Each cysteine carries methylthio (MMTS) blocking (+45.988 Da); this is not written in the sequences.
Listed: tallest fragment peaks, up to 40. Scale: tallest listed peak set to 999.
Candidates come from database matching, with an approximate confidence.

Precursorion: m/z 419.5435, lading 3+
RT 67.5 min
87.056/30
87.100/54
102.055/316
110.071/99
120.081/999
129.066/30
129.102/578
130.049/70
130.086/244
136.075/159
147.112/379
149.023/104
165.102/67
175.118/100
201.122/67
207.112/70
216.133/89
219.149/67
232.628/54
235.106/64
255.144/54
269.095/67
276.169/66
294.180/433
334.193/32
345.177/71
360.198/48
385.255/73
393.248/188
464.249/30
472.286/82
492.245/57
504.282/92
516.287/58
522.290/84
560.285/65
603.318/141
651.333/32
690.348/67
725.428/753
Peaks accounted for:
87.056	Imm-N
102.055	Imm-E
120.081	Imm-F
129.102	y1-H2O
130.086	y1-NH3
147.112	y1
216.133	b2
276.169	y2-H2O
294.180	y2
345.177	b3
393.248	y3
464.249	a4
492.245	b4
504.282	y4-H2O
522.290	y4
651.333	y5
Interpretation: SKEFNEEVFK
Match confidence: firm, 99%
Competing matches: none
Modifications: none; Error: +0.2 ppm; Cleavages seen: 8 of 9; Protein's organism: Saccharomyces cerevisiae

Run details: The specimen is from Saccharomyces cerevisiae. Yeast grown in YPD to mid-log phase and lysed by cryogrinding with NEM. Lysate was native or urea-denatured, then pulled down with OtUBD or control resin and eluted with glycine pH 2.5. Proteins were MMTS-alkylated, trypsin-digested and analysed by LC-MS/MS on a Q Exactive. Proteolysis: trypsin. Instrument for these spectra: Q Exactive.